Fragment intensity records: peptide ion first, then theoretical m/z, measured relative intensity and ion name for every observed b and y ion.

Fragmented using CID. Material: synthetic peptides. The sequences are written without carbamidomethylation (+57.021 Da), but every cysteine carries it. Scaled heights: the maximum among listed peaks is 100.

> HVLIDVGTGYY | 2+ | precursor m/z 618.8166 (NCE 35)
1099.567 = 1 (y10)
1055.552 = 44 (b10)
1000.499 = 1 (y9)
892.489 = 61 (b9)
887.415 = 2 (y8)
835.467 = 24 (b8)
774.330 = 15 (y7)
734.420 = 10 (b7)
677.398 = 38 (b6)
659.304 = 9 (y6)
578.330 = 11 (b5)
560.235 = 30 (y5)
528.280 = 100 (b10 2+)
503.214 = 7 (y4)
463.303 = 16 (b4)
446.748 = 10 (b9 2+)
418.237 = 2 (b8 2+)
402.166 = 8 (y3)
367.713 = 1 (b7 2+)
350.219 = 2 (b3)
345.145 = 10 (y2)
339.203 = 1 (b6 2+)
237.135 = 1 (b2)
182.081 = 7 (y1)

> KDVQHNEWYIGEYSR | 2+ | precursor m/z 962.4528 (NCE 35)
1795.803 = 2 (y14)
1749.787 = 4 (b14)
1680.776 = 6 (y13)
1662.755 = 4 (b13)
1581.708 = 12 (y12)
1499.691 = 16 (b12)
1453.650 = 77 (y11)
1370.649 = 5 (b11)
1316.591 = 100 (y10)
1313.627 = 47 (b10)
1202.548 = 57 (y9)
1200.543 = 28 (b9)
1073.505 = 87 (y8)
1037.480 = 23 (b8)
898.405 = 82 (y14 2+)
887.426 = 78 (y7)
875.397 = 2 (b14 2+)
851.401 = 27 (b7)
840.892 = 78 (y13 2+)
791.358 = 4 (y12 2+)
750.349 = 3 (b12 2+)
727.328 = 42 (y11 2+)
724.362 = 57 (y6)
722.358 = 13 (b6)
685.828 = 1 (b11 2+)
657.317 = 2 (b10 2+)
611.278 = 90 (y5)
608.315 = 31 (b5)
601.777 = 1 (y9 2+)
554.257 = 9 (y4)
537.256 = 4 (y8 2+)
519.244 = 1 (b8 2+)
471.256 = 5 (b4)
444.217 = 1 (y7 2+)
426.204 = 8 (b7 2+)
425.214 = 29 (y3)
343.198 = 5 (b3)
262.151 = 1 (y2)

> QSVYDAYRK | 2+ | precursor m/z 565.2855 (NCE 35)
1001.505 = 100 (y8)
983.458 = 11 (b8)
914.473 = 18 (y7)
827.357 = 7 (b7)
815.405 = 2 (y6)
664.294 = 10 (b6)
652.341 = 4 (y5)
593.257 = 2 (b5)
537.314 = 29 (y4)
501.256 = 51 (y8 2+)
478.230 = 6 (b4)
466.277 = 7 (y3)
457.740 = 3 (y7 2+)
408.206 = 2 (y6 2+)
315.166 = 2 (b3)
303.214 = 4 (y2)
269.161 = 1 (y4 2+)
216.098 = 5 (b2)

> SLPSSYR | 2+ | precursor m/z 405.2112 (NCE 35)
722.383 = 1 (y6)
635.304 = 1 (b6)
609.299 = 39 (y5)
512.246 = 1 (y4)
472.240 = 1 (b5)
425.214 = 2 (y3)
385.208 = 1 (b4)
361.695 = 1 (y6 2+)
338.182 = 1 (y2)
305.153 = 100 (y5 2+)
298.176 = 1 (b3)
201.123 = 14 (b2)
175.119 = 1 (y1)

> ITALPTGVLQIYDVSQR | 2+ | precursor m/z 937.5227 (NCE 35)
1699.927 = 2 (b16)
1659.906 = 1 (y15)
1588.869 = 1 (y14)
1571.868 = 2 (b15)
1484.836 = 12 (b14)
1475.785 = 100 (y13)
1385.767 = 6 (b13)
1378.733 = 4 (y12)
1277.685 = 11 (y11)
1270.741 = 10 (b12)
1220.663 = 7 (y10)
1121.595 = 37 (y9)
1107.677 = 15 (b11)
1008.511 = 22 (y8)
994.593 = 9 (b10)
880.452 = 18 (y7)
866.535 = 8 (b9)
830.457 = 5 (y15 2+)
794.938 = 25 (y14 2+)
767.368 = 31 (y6)
753.451 = 14 (b8)
738.396 = 96 (y13 2+)
654.382 = 2 (b7)
639.346 = 1 (y11 2+)
604.305 = 17 (y5)
597.361 = 2 (b6)
561.301 = 1 (y9 2+)
496.313 = 1 (b5)
489.278 = 8 (y4)
399.260 = 8 (b4)
390.210 = 14 (y3)
303.178 = 1 (y2)
286.176 = 3 (b3)

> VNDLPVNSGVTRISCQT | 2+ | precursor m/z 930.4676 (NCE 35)
1760.860 = 1 (y16)
1646.817 = 2 (y15)
1612.811 = 8 (b15)
1531.790 = 2 (y14)
1452.781 = 17 (b14)
1418.706 = 100 (y13)
1365.749 = 40 (b13)
1321.653 = 4 (y12)
1252.664 = 22 (b12)
1222.584 = 30 (y11)
1108.542 = 18 (y10)
1096.563 = 6 (b11)
1021.510 = 19 (y9)
995.516 = 6 (b10)
964.488 = 4 (y8)
896.447 = 6 (b9)
880.933 = 5 (y16 2+)
870.939 = 77 (b16 2+)
865.420 = 35 (y7)
839.426 = 7 (b8)
823.912 = 17 (y15 2+)
806.909 = 8 (b15 2+)
766.398 = 32 (y14 2+)
764.372 = 18 (y6)
752.394 = 7 (b7)
709.856 = 72 (y13 2+)
683.378 = 2 (b13 2+)
661.330 = 2 (y12 2+)
638.351 = 7 (b6)
626.836 = 1 (b12 2+)
608.271 = 11 (y5)
539.282 = 3 (b5)
511.258 = 1 (y9 2+)
495.187 = 10 (y4)
442.230 = 16 (b4)
408.155 = 8 (y3)
329.146 = 20 (b3)

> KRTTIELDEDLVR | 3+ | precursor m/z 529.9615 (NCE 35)
1314.690 = 1 (b11)
1202.626 = 1 (y10)
1201.606 = 1 (b10)
1101.579 = 1 (y9)
1086.579 = 1 (b9)
988.495 = 9 (y8)
957.536 = 4 (b8)
859.452 = 39 (y7)
842.509 = 12 (b7)
746.368 = 100 (y6)
730.391 = 31 (y12 2+)
729.425 = 40 (b6)
707.383 = 18 (b12 2+)
657.849 = 8 (b11 2+)
652.341 = 1 (y11 2+)
631.341 = 68 (y5)
601.817 = 43 (y10 2+)
601.307 = 43 (b10 2+)
600.383 = 24 (b5)
551.293 = 1 (y9 2+)
543.793 = 10 (b9 2+)
502.298 = 60 (y4)
487.299 = 8 (b4)
479.272 = 59 (b8 2+)
430.230 = 18 (y7 2+)
421.758 = 35 (b7 2+)
387.271 = 30 (y3)
386.251 = 2 (b3)
373.688 = 5 (y6 2+)
365.216 = 28 (b6 2+)
316.174 = 1 (y5 2+)
300.695 = 6 (b5 2+)
285.203 = 4 (b2)
274.187 = 12 (y2)
244.153 = 1 (b4 2+)
194.139 = 1 (y3 2+)
175.119 = 15 (y1)

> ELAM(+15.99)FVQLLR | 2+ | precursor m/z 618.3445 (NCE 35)
1106.639 = 1 (y9)
1061.570 = 26 (b9)
993.555 = 23 (y8)
948.486 = 12 (b8)
922.518 = 20 (y7)
835.402 = 9 (b7)
775.482 = 70 (y6)
707.343 = 18 (b6)
628.414 = 45 (y5)
608.275 = 14 (b5)
553.823 = 2 (y9 2+)
529.346 = 100 (y4)
497.281 = 48 (y8 2+)
461.763 = 26 (y7 2+)
461.206 = 5 (b4)
401.287 = 49 (y3)
388.245 = 1 (y6 2+)
314.171 = 2 (b3)
288.203 = 37 (y2)
243.134 = 4 (b2)
175.119 = 8 (y1)

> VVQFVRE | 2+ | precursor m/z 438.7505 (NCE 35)
777.425 = 3 (y6)
729.441 = 12 (b6)
678.357 = 100 (y5)
573.340 = 5 (b5)
550.298 = 52 (y4)
474.271 = 5 (b4)
403.230 = 11 (y3)
389.216 = 5 (y6 2+)
365.224 = 15 (b6 2+)
339.682 = 50 (y5 2+)
327.203 = 27 (b3)
304.162 = 11 (y2)
199.144 = 34 (b2)
148.060 = 4 (y1)

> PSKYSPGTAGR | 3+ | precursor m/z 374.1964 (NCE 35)
936.490 = 1 (y9)
818.404 = 1 (b8)
808.395 = 4 (y8)
717.357 = 1 (b7)
645.331 = 2 (y7)
563.282 = 16 (b5)
558.299 = 15 (y6)
512.265 = 33 (y10 2+)
476.250 = 8 (b4)
473.735 = 15 (b10 2+)
468.749 = 17 (y9 2+)
461.247 = 40 (y5)
445.224 = 7 (b9 2+)
409.706 = 6 (b8 2+)
404.225 = 21 (y4)
359.182 = 13 (b7 2+)
330.671 = 59 (b6 2+)
323.169 = 6 (y7 2+)
313.187 = 13 (b3)
303.178 = 38 (y3)
282.145 = 10 (b5 2+)
279.653 = 42 (y6 2+)
232.140 = 11 (y2)
231.127 = 1 (y5 2+)
202.616 = 2 (y4 2+)
185.092 = 7 (b2)
175.119 = 100 (y1)
157.097 = 9 (b3 2+)
152.092 = 1 (y3 2+)

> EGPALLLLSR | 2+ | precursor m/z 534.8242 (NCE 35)
939.599 = 1 (y9)
894.529 = 2 (b9)
882.577 = 2 (y8)
807.497 = 10 (b8)
785.524 = 1 (y7)
714.487 = 16 (y6)
694.413 = 7 (b7)
601.403 = 100 (y5)
581.329 = 10 (b6)
488.319 = 59 (y4)
470.303 = 2 (y9 2+)
468.245 = 14 (b5)
441.792 = 26 (y8 2+)
393.266 = 1 (y7 2+)
375.235 = 39 (y3)
355.161 = 2 (b4)
301.205 = 1 (y5 2+)
284.124 = 1 (b3)
262.151 = 34 (y2)
187.071 = 1 (b2)
175.119 = 3 (y1)

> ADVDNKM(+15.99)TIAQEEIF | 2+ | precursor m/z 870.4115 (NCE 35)
1574.737 = 1 (b14)
1553.752 = 1 (y13)
1461.653 = 10 (b13)
1454.683 = 1 (y12)
1339.656 = 4 (y11)
1332.610 = 11 (b12)
1225.613 = 3 (y10)
1203.567 = 26 (b11)
1097.518 = 3 (y9)
1075.509 = 32 (b10)
1004.472 = 100 (b9)
950.483 = 3 (y8)
891.388 = 8 (b8)
849.435 = 5 (y7)
790.340 = 11 (b7)
787.872 = 82 (b14 2+)
777.379 = 4 (y13 2+)
736.351 = 34 (y6)
731.330 = 99 (b13 2+)
727.845 = 1 (y12 2+)
670.332 = 2 (y11 2+)
666.809 = 12 (b12 2+)
665.314 = 12 (y5)
643.305 = 4 (b6)
613.310 = 1 (y10 2+)
602.287 = 4 (b11 2+)
538.258 = 1 (b10 2+)
537.255 = 5 (y4)
515.210 = 3 (b5)
502.740 = 1 (b9 2+)
446.197 = 1 (b8 2+)
408.213 = 2 (y3)
401.167 = 3 (b4)
286.140 = 1 (b3)
279.170 = 3 (y2)

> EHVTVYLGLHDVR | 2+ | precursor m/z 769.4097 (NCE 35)
1408.770 = 1 (y12)
1363.700 = 5 (b12)
1271.711 = 24 (y11)
1264.632 = 54 (b11)
1172.642 = 60 (y10)
1149.605 = 10 (b10)
1071.595 = 22 (y9)
1012.546 = 16 (b9)
972.526 = 100 (y8)
899.462 = 11 (b8)
842.441 = 26 (b7)
809.463 = 31 (y7)
729.357 = 23 (b6)
704.888 = 9 (y12 2+)
696.379 = 72 (y6)
682.354 = 1 (b12 2+)
639.357 = 14 (y5)
636.359 = 18 (y11 2+)
586.825 = 1 (y10 2+)
575.306 = 1 (b10 2+)
566.293 = 19 (b5)
536.301 = 2 (y9 2+)
526.273 = 23 (y4)
467.225 = 7 (b4)
450.235 = 5 (b8 2+)
405.235 = 2 (y7 2+)
389.214 = 8 (y3)
366.177 = 28 (b3)
365.182 = 1 (b6 2+)
274.187 = 54 (y2)
267.109 = 17 (b2)